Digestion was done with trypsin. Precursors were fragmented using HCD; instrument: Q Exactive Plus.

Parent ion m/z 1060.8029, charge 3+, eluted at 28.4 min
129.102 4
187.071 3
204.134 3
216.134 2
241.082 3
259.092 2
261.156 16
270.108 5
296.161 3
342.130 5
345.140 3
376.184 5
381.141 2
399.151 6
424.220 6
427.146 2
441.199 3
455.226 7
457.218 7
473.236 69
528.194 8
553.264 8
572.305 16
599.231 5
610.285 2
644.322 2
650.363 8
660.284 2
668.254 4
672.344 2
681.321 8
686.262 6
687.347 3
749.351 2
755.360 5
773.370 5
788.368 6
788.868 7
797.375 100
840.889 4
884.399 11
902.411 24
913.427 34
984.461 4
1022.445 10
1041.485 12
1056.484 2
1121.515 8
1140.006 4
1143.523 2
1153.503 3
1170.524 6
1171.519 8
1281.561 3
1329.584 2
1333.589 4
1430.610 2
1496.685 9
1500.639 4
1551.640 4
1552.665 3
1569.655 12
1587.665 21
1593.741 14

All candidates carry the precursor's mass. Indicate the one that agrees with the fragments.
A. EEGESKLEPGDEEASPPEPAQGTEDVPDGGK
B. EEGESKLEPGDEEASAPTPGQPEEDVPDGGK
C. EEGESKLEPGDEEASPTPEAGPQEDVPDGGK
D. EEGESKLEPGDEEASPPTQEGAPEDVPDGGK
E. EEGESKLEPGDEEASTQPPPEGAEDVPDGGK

D, namely EEGESKLEPGDEEASPPTQEGAPEDVPDGGK.

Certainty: firm
Peak identities:
129.102  y1-H2O
187.071  internal EG
204.134  y2
216.134  internal SK
241.082  b2-H2O
259.092  b2
261.156  y3
270.108  internal PGD
296.161  internal PPT
342.130  internal PED
376.184  y4
399.151  internal EPGD
424.220  internal PPTQ
427.146  b4-H2O
441.199  internal PEDV
455.226  y5-H2O
457.218  y9^2
473.236  y5
528.194  internal PGDEE
553.264  internal PPTQE
572.305  y6
599.231  internal PGDEEA
610.285  internal PPTQEG
660.284  b6
755.360  b7-H2O
773.370  b7
788.368  y16-H2O^2
788.868  y16-NH3^2
797.375  y16^2
840.889  y17^2
884.399  b8-H2O
902.411  b8
913.427  y9
984.461  y10
1041.485  y11
1056.484  b10
1140.006  y23^2
1143.523  a11
1153.503  b11-H2O
1170.524  y12
1171.519  b11
1281.561  y13-NH3
1496.685  y15
1500.639  b14
1569.655  b15-H2O
1587.665  b15
1593.741  y16